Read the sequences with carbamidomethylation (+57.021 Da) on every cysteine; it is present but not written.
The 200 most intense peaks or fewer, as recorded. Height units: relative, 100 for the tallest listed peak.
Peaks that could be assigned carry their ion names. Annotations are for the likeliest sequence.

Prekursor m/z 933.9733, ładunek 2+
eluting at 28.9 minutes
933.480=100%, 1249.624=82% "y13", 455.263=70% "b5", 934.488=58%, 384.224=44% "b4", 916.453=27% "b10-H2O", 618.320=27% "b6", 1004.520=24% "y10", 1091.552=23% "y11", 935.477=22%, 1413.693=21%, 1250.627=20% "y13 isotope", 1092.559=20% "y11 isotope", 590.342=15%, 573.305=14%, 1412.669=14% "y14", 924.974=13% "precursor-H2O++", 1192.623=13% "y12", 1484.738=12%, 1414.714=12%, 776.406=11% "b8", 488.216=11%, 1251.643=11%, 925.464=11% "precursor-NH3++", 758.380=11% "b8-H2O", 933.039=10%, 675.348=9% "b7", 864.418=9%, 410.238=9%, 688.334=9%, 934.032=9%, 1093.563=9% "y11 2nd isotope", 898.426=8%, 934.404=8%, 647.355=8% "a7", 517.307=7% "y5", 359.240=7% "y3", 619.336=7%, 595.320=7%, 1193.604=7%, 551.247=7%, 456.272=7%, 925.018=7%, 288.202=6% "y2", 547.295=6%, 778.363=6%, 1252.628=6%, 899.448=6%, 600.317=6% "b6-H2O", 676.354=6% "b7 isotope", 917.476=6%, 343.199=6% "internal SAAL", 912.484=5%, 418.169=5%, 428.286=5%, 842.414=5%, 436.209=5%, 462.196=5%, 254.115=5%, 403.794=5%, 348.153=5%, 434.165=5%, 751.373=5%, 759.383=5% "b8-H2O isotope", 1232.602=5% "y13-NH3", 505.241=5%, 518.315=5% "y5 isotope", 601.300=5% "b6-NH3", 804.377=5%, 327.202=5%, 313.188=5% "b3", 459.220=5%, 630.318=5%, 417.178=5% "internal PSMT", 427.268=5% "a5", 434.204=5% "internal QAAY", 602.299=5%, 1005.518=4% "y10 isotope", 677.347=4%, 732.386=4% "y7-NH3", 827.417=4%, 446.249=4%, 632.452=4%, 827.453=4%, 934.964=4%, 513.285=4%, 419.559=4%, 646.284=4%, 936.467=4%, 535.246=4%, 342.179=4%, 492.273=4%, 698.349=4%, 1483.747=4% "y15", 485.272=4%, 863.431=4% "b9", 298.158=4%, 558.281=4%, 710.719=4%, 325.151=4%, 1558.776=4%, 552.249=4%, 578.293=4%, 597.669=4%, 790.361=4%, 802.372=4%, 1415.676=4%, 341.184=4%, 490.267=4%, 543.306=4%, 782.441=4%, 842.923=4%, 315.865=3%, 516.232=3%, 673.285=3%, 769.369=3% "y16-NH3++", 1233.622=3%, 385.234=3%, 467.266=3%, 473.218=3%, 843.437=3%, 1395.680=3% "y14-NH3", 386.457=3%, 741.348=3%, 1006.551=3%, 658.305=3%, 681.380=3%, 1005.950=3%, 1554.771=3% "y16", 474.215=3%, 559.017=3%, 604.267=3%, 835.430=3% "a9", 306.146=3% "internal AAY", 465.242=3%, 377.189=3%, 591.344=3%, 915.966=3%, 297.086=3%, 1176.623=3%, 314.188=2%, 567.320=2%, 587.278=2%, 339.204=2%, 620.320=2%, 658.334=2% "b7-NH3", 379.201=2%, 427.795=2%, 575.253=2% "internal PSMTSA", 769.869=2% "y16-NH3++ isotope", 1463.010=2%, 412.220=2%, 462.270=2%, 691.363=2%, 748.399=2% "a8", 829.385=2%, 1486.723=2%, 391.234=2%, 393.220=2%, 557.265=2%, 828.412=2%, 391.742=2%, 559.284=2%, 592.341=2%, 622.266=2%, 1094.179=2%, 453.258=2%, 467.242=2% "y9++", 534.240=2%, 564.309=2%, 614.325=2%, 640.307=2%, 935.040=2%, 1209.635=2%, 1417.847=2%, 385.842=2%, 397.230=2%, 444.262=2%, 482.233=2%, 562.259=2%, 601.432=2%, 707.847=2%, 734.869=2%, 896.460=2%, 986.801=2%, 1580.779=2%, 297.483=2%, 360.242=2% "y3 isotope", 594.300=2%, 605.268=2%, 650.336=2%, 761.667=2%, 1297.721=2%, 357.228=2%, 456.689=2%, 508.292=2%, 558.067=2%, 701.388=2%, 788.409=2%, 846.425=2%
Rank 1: ALQAAYGTSAPSMTSAALR
How sure: very high, 99%
Modified residues: none; Formula: C79H131N23O27S; Theoretical neutral mass: 1865.9305 Da; Error: +0.8 ppm; Intensity explained: 41%; Bond coverage: 11 of 18; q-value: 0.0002; Observed mass: 1865.932 Da; Order taken from the database: A1-Q3, P11-T14, S15-A16, L18-R19

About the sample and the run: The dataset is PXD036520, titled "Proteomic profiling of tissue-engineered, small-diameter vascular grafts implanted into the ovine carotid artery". The sample is from Ovis aries. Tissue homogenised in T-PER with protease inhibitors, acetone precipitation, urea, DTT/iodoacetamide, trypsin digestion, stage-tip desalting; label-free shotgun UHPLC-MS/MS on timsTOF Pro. Peptides were generated by digestion with trypsin. Measurements were performed with timsTOF Pro as the instrument.